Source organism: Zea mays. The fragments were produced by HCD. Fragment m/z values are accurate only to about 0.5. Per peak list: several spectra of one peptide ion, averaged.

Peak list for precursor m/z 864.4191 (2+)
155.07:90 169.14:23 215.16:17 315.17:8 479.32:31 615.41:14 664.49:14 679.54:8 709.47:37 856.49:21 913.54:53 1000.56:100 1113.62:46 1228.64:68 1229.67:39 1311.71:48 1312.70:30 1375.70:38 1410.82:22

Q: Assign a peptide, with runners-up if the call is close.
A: GPVVM[Oxidation]DLSGFTEQGFK (99%)

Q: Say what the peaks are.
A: 1000.56 y9, 155.07 b2, 1228.64 y11, 913.54 y8, 1113.62 y10, 1229.67 y11 M+1, 1375.70 y12, 709.47 y6, 479.32 y4, 856.49 y7, 615.41 b6, 679.54 y12-H2O 2+

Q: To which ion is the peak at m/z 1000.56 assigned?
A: The signal at m/z 1000.56 is annotated y9: the last 9 residues (SGFTEQGFK), charge 1+.

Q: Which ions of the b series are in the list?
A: b2 and b6.

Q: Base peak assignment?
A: That's y9 at m/z 1000.56, in other words the last 9 residues (SGFTEQGFK), charge 1+.

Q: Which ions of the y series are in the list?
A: y4, y6, y7, y8, y9, y10, y11 and y12.